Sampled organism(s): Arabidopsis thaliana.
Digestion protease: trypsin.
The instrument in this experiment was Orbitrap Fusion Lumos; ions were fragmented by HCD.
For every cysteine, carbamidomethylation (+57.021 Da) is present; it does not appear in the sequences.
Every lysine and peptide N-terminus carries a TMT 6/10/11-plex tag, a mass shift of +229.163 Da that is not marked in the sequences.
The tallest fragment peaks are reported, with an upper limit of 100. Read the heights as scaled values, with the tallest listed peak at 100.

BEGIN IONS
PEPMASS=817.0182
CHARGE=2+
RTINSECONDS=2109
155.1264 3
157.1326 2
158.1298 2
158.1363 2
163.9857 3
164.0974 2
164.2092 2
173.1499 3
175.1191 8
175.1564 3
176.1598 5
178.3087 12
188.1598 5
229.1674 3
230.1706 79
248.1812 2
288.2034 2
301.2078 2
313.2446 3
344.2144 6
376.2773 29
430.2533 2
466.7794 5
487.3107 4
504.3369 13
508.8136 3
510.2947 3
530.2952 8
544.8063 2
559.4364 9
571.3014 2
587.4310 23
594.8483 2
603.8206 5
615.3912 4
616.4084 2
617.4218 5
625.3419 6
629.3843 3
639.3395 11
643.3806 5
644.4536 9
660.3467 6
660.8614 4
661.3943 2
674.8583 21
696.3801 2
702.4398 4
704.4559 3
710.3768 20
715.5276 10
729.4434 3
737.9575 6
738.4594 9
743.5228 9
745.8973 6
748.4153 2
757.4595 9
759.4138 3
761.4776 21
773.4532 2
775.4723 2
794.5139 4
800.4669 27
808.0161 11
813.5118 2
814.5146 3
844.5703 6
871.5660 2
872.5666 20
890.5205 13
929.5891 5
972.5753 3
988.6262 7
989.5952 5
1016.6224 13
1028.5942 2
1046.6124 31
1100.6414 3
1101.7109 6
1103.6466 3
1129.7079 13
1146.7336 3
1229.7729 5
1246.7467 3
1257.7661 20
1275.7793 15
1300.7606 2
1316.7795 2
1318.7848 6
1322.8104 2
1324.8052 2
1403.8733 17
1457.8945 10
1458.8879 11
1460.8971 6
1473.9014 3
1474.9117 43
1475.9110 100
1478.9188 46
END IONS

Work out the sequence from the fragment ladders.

Precursor (2+) at m/z 817.0182: neutral mass 1632.022 Da.

Reading from the C-terminal end, the y series starts at water plus a proton (19.018):
y1 376.2773: +357.2595 = K(+229.16)
y2 504.3369: +128.0596 = Q
y3 617.4218: +113.0849 = L/I
y4 704.4559: +87.0341 = S
y5 761.4776: +57.0217 = G
y6 890.5205: +129.0429 = E
y7 989.5952: +99.0747 = V
y8 1046.6124: +57.0172 = G
Remaining mass between the last y ion and MH+: 586.42 = K(+229.16) with the terminal +229.16

With a proton (1.007) as the starting point, the b ladder from the N-terminus reads:
b1 587.4310: +586.4237 = K(+229.16) with the terminal +229.16
b2 644.4536: +57.0226 = G
b3 743.5228: +99.0692 = V
b4 872.5666: +129.0438 = E
b5 929.5891: +57.0225 = G
b6 1016.6224: +87.0333 = S
b7 1129.7079: +113.0855 = L/I
b8 1257.7661: +128.0582 = Q
Interval from the last b ion to the full peptide (MH+ less H2O): 357.25 = K(+229.16)

We match the spectrum to KGVEGSLQK, calculated mass 1632.018 Da. The ladders do not distinguish L from I.

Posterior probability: 0.99
Ions assigned: 230.1706 -> intact tag; 344.2144 -> y4-NH3 2+; 376.2773 -> y1; 487.3107 -> y2-NH3; 504.3369 -> y2; 508.8136 -> b6 2+; 559.4364 -> a1; 587.4310 -> b1; 617.4218 -> y3; 629.3843 -> b8 2+; 644.4536 -> b2; 704.4559 -> y4; 715.5276 -> a3; 743.5228 -> b3; 761.4776 -> y5; 808.0161 -> precursor-H2O 2+; 844.5703 -> a4; 872.5666 -> b4; 890.5205 -> y6; 929.5891 -> b5; 988.6262 -> a6; 989.5952 -> y7; 1016.6224 -> b6; 1028.5942 -> y8-H2O; 1046.6124 -> y8; 1101.7109 -> a7; 1129.7079 -> b7; 1229.7729 -> a8; 1257.7661 -> b8